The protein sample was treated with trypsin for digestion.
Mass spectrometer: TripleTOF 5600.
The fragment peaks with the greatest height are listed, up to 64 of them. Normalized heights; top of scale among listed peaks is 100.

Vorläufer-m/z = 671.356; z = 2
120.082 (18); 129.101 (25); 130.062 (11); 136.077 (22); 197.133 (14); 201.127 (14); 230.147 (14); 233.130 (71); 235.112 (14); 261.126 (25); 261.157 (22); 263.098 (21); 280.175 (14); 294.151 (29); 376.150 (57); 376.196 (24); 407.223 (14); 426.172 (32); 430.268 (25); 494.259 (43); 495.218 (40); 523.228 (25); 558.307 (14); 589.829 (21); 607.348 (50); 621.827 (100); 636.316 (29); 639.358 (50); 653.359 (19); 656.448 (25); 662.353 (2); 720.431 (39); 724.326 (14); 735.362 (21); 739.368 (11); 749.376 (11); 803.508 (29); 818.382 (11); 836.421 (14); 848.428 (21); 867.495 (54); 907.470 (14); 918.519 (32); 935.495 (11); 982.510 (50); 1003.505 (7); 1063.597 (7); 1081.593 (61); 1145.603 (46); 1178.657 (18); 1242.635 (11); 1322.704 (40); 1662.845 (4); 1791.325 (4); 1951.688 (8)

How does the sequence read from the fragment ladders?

Precursor m/z = 671.356, charge = 2+, neutral mass = 1340.697 Da.

y ions in order from the C-terminus, measured from water plus a proton (19.018):
y2 294.151: +275.133 = a gap that could be F + Q, or K + M(+15.99)
y4 494.259: +200.108 = a gap that could be L/I + S, or T + V
y5 607.348: +113.089 = L/I
y6 720.431: +113.083 = L/I
y7 867.495: +147.064 = F
y8 982.510: +115.015 = D
y10 1242.635: +260.125 = a gap that could be L/I + M(+15.99), or P + Y
The whole peptide (MH+) lies 99.07 above the last y ion, matching V

b ladder as read from the N-terminus, with a proton (1.007) as the base:
b? 735.362: +734.355 = residues left unassigned
b? 935.495: +200.133 = a gap that could be L/I + S, or T + V
Mass difference, last b ion to MH+ minus H2O: 388.20 = residues left unassigned

Between the cleavages of b 935.495 and y 494.259, by the precursor mass: 87.04 = S
Between the cleavages of b 935.495 and y 294.151, by the precursor mass: 113.07 = L/I

So far the sequence reads V<260.125>DFLLSL<275.133>, with masses in place of the unread parts. Each L may be isoleucine.

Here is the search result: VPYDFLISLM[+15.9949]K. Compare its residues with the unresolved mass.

PY weighs 260.116, for the gap of 260.125.
M[+15.9949]K weighs 275.130, for the gap of 275.133.
Calculated mass 1340.705 Da; observed 1340.697 Da.

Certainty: probable, 90%
Interpreted peaks: {"Imm-F": 120.082, "y1-H2O": 129.101, "Imm-Y": 136.077, "y2": 294.151, "internal-PYD": 376.150, "y4-CH4SO": 430.268, "y4": 494.259, "y10-CH4SO²⁺": 589.829, "y5": 607.348, "y10²⁺": 621.827, "precursor-CH4SO²⁺": 639.358, "precursor-H2O²⁺": 662.353, "y6": 720.431, "b6": 735.362, "y7": 867.495, "b8": 935.495, "y8": 982.510, "y9-CH4SO": 1081.593, "y9": 1145.603, "y10": 1242.635}